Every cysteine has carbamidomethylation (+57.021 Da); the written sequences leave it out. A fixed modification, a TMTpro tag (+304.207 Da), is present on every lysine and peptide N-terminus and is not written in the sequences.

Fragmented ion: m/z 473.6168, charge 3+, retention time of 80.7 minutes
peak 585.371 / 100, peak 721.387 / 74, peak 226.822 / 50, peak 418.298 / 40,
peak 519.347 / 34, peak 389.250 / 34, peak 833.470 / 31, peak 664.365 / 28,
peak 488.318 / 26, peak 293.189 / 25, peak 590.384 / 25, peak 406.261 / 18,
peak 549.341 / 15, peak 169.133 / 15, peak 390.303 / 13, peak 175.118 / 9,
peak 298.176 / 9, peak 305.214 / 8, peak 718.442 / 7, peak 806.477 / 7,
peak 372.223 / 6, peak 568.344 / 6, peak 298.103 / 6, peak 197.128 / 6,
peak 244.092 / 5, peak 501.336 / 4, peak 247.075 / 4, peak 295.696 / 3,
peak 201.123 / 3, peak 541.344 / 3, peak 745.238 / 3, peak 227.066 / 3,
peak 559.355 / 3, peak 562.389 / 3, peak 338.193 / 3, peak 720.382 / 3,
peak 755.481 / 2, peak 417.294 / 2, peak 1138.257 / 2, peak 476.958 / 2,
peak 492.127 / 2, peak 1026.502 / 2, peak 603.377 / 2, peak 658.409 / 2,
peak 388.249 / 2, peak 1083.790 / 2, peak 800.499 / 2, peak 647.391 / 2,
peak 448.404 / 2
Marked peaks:
| m/z | ion |
|---|---|
| 169.133 | PV-CO internal |
| 175.118 | y1 |
| 197.128 | PV internal |
| 201.123 | VT internal |
| 247.075 | MD internal |
| 293.189 | y5(2+) |
| 298.176 | PVT internal |
| 305.214 | intact tag |
| 372.223 | y3-NH3 |
| 389.250 | y3 |
| 390.303 | a1 |
| 418.298 | b1 |
| 488.318 | y4 |
| 549.341 | b2 |
| 568.344 | y5-NH3 |
| 585.371 | y5 |
| 664.365 | b3 |
| 721.387 | b4 |
| 755.481 | y7 |
First choice: IMDGLPVTIR
Match confidence: very strong, 99%
Mods: only the fixed ones
Elemental formula: C57[13C]7H112N14[15N]2O17S
Error: -0.1 ppm
Intensity explained: 64%
Bonds covered: 8 of 9
From protein: Pyruvate, phosphate dikinase (ppdK, Q6MNT6)
Protein positions: 635-644
Precursor neutral mass: 1417.829 Da

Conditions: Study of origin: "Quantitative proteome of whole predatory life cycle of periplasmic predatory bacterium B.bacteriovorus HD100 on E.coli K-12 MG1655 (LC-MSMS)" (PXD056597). Source species: Bdellovibrio bacteriovorus HD100. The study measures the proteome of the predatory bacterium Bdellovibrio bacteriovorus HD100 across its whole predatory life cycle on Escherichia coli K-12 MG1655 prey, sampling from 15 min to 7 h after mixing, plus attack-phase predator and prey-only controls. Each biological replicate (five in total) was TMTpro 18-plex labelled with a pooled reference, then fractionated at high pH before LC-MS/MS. Sample details: strain: HD100 and K-12 MG1655; material: cell pellet; genotype: wild type; medium: Ca/HEPES buffer. Proteolytic enzyme: trypsin. The instrument used was Orbitrap Fusion Lumos.